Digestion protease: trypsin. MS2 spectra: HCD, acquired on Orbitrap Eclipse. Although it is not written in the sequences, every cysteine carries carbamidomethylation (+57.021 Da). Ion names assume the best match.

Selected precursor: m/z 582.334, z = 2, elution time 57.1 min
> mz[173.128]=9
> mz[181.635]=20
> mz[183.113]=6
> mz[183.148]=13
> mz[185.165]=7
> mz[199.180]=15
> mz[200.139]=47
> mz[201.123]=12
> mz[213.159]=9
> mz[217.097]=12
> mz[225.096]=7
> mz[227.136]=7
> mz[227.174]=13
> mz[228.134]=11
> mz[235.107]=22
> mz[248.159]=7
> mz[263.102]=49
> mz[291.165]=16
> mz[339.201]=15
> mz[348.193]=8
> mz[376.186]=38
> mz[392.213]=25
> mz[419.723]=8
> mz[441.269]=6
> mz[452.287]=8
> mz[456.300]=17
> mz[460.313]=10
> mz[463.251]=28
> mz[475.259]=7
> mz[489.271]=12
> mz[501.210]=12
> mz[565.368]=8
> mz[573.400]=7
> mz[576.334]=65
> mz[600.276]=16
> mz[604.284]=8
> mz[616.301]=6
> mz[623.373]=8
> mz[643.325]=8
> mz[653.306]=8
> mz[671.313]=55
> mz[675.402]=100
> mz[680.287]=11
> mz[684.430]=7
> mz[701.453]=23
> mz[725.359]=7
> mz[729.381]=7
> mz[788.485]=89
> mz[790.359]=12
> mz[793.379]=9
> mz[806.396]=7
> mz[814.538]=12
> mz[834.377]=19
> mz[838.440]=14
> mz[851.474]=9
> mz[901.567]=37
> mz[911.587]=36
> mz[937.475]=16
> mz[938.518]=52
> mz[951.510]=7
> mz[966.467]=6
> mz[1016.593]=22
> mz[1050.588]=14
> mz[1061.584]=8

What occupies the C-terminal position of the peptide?
The residue is lysine (K).

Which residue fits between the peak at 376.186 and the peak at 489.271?
The distance between the peaks is 113.085, which fits the residue mass of leucine or isoleucine (L/I), 113.084.

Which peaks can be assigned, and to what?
[(185.165, "int LV-CO"), (199.180, "int IL-CO"), (213.159, "int LV"), (227.174, "int IL"), (235.107, "a2"), (263.102, "b2"), (291.165, "y3"), (348.193, "a3"), (376.186, "b3"), (392.213, "y4"), (441.269, "int DILV"), (463.251, "y5"), (489.271, "b4"), (576.334, "y6"), (675.402, "y7"), (788.485, "y8"), (901.567, "y9"), (1016.593, "y10")]

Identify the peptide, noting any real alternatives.
FDILVLATGSK
Confidence in the match: very high

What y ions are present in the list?
y3, y4, y5, y6, y7, y8, y9 and y10.